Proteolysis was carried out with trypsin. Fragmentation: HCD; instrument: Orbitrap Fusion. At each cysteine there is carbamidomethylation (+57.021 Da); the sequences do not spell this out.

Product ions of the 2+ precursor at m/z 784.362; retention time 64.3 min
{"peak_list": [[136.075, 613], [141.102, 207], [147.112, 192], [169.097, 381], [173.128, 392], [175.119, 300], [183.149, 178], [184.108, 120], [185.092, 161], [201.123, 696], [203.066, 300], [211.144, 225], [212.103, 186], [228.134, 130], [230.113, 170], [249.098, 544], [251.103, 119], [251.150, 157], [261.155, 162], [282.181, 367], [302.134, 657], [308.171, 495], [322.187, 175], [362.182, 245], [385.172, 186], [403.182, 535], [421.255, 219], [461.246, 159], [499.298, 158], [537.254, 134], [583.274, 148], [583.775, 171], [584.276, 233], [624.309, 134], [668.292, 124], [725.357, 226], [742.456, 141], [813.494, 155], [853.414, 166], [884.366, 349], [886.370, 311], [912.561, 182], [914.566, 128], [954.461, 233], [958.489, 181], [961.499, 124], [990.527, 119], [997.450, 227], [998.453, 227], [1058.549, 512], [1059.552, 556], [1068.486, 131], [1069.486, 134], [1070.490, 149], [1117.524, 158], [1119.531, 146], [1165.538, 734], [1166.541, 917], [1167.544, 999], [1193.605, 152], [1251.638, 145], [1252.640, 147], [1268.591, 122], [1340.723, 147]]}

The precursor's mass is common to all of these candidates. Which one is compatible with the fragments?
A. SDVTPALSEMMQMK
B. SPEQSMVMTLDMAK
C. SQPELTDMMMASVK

Answer: A, SDVTPALSEMMQMK.

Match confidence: 0.99
Marked peaks:
* 147.112 = y1
* 203.066 = b2
* 282.181 = internal PAL
* 302.134 = b3
* 385.172 = b4-H2O
* 403.182 = b4
* 537.254 = y4
* 583.274 = y10++
* 583.775 = y10++ iso1
* 584.276 = y10++ iso2
* 668.292 = y5
* 884.366 = y7
* 997.450 = y8
* 998.453 = y8 iso1
* 1068.486 = y9
* 1069.486 = y9 iso1
* 1070.490 = y9 iso2
* 1165.538 = y10
* 1166.541 = y10 iso1
* 1167.544 = y10 iso2